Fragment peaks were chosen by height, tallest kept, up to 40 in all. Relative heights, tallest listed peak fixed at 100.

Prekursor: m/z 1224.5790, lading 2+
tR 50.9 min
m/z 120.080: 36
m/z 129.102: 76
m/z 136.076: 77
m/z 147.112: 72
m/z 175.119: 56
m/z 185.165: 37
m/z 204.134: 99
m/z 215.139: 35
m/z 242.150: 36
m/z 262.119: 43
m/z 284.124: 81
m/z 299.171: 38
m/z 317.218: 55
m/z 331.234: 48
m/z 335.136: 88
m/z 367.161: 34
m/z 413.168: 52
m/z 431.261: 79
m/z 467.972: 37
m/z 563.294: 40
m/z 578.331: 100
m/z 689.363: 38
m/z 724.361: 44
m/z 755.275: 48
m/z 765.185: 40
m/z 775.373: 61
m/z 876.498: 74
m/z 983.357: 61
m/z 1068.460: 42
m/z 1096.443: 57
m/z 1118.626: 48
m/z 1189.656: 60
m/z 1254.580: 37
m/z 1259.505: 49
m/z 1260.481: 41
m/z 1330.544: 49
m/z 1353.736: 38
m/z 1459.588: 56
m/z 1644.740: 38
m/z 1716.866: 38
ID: GWDSH[Carbamidomethyl]DNNLYAELGLQFNLGK - low
Precursor neutral mass: 2447.143 Da
Fragment annotation: imm F = 120.080 | y1-H2O = 129.102 | imm Y = 136.076 | y1 = 147.112 | y2 = 204.134 | LQ internal = 242.150 | FN internal = 262.119 | GLQ internal = 299.171 | y3 = 317.218 | y4 = 431.261 | y5 = 578.331 | y6-NH3 = 689.363 | b6 = 755.275 | y8 = 876.498 | b8 = 983.357 | b9 = 1096.443 | y10 = 1118.626 | y11 = 1189.656 | b10 = 1259.505 | b11 = 1330.544 | b12 = 1459.588

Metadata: Material from Prevotella intermedia ATCC 25611 = DSM 20706 was analysed. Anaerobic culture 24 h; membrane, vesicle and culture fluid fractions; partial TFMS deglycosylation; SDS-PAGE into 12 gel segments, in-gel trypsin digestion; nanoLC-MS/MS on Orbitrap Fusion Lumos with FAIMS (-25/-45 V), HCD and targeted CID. The sample: strain: ATCC 25611; medium: brain-heart infusion and tryptic soy broth with hemin, vitamin K and cysteine; time: 24 h growth. The digesting enzyme was trypsin. MS instrument: Orbitrap Fusion Lumos.